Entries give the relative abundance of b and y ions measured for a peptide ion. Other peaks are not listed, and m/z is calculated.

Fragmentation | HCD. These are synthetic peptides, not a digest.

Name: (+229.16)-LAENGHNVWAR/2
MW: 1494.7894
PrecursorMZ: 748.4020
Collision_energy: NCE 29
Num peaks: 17
175.119 684 y1
343.254 999 b1
414.291 555 b2
432.235 166 y3
483.254 500 b7(2+)
532.788 537 b8(2+)
543.334 574 b3
625.828 426 b9(2+)
657.377 333 b4
661.346 444 b10(2+)
839.427 296 y7
953.470 462 y8
1064.569 333 b8
1082.513 389 y9
1153.550 925 y10
1250.648 204 b9
1321.685 500 b10

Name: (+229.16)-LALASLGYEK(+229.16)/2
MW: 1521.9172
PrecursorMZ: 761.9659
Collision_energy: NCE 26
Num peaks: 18
343.254 709 b1
376.276 539 y1
414.291 589 b2
505.318 210 y2
527.375 729 b3
598.413 679 b4
668.382 210 y3
685.445 420 b5
725.403 999 y4
798.529 519 b6
838.487 340 y5
855.550 190 b7
925.519 699 y6
996.556 689 y7
1018.613 160 b8
1109.640 450 y8
1147.656 320 b9
1180.677 589 y9

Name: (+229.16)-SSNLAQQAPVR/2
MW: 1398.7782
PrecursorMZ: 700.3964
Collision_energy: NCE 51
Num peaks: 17
175.119 519 y1
274.187 30 y2
317.202 210 b1
371.240 170 y3
404.234 210 b2
442.277 100 y4
518.277 999 b3
570.336 30 y5
631.361 589 b4
698.394 30 y6
702.398 350 b5
769.432 40 y7
830.457 130 b6
882.516 20 y8
958.516 20 b7
996.559 10 y9
1083.591 10 y10

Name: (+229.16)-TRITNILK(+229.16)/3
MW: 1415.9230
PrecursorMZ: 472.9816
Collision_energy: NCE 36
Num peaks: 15
244.163 140 b2(2+)
351.229 50 b4(2+)
376.276 999 y1
408.250 230 b5(2+)
464.793 110 b6(2+)
487.319 50 b2
489.360 909 y2
521.335 150 b7(2+)
602.444 320 y3
716.487 70 y4
815.494 90 b5
817.534 60 y5
928.578 90 b6
930.619 30 y6
1041.662 70 b7

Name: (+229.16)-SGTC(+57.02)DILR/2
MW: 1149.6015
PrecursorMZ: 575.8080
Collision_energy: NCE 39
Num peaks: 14
175.119 999 y1
288.203 90 y2
317.202 120 b1
374.224 60 b2
401.287 809 y3
475.271 120 b3
516.314 30 y4
635.302 60 b4
676.345 20 y5
750.329 869 b5
777.392 10 y6
834.414 60 y7
863.413 170 b6
976.497 80 b7

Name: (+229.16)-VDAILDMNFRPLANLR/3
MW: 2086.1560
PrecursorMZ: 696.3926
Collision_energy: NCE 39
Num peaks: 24
175.119 400 y1
288.203 170 y2
329.239 160 b1
342.214 60 y6(2+)
444.266 350 b2
473.283 70 y4
493.798 110 y8(2+)
515.303 400 b3
616.340 999 y10(2+)
628.387 420 b4
673.854 80 y11(2+)
683.420 649 y6
702.879 50 b10(2+)
730.396 50 y12(2+)
741.471 140 b5
807.947 50 b12(2+)
822.456 340 y14(2+)
843.466 70 b13(2+)
856.498 549 b6
879.970 120 y15(2+)
900.487 130 b14(2+)
957.029 50 b15(2+)
987.538 60 b7
1101.581 70 b8

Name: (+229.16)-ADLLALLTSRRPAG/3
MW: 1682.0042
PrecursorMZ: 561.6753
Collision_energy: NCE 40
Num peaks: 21
244.129 130 y3
301.207 110 b1
322.185 20 y6(2+)
400.230 100 y4
416.234 420 b2
429.251 40 y8(2+)
485.793 40 y9(2+)
521.312 50 y10(2+)
529.318 739 b3
556.331 100 y5
577.854 50 y11(2+)
634.396 400 y12(2+)
642.402 729 b4
691.909 110 y13(2+)
713.440 999 b5
744.411 60 y7
826.524 270 b6
857.495 40 y8
939.608 40 b7
970.579 30 y9
1041.616 40 y10

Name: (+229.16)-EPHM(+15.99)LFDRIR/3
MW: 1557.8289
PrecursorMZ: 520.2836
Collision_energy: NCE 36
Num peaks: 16
175.119 949 y1
222.656 949 y3(2+)
280.169 50 y4(2+)
288.203 100 y2
297.166 999 b3(2+)
359.213 749 b1
370.684 250 b4(2+)
410.245 150 y6(2+)
427.226 50 b5(2+)
444.304 350 y3
456.266 350 b2
593.324 350 b3
600.819 150 y9(2+)
636.324 150 b8(2+)
706.399 100 y5
819.484 50 y6

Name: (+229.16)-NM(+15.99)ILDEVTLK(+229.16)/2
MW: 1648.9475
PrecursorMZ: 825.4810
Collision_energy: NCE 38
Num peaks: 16
344.213 759 b1
376.276 999 y1
489.360 360 y2
491.249 220 b2
590.407 440 y3
604.333 90 b3
689.476 180 y4
717.417 40 b4
818.518 280 y5
832.444 70 b5
933.545 160 y6
961.486 60 b6
1046.630 140 y7
1060.555 30 b7
1159.714 50 y8
1161.602 20 b8

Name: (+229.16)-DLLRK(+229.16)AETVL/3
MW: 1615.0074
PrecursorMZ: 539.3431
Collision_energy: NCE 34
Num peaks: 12
132.102 300 y1
231.170 140 y2
345.197 589 b1
364.237 110 b4(2+)
458.281 170 b2
542.866 70 b5(2+)
571.365 130 b3
579.874 190 y8(2+)
636.416 999 y9(2+)
642.906 70 b7(2+)
693.429 180 b8(2+)
742.964 80 b9(2+)

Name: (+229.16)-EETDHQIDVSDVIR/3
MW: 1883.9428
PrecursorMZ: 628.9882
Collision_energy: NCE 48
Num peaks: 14
175.119 468 y1
288.203 62 y2
359.213 265 b1
387.271 390 y3
421.198 156 b5(2+)
485.227 62 b6(2+)
488.255 250 b2
502.298 31 y4
589.303 172 b3
688.399 156 y6
704.330 999 b4
803.426 78 y7
841.389 47 b5
916.510 31 y8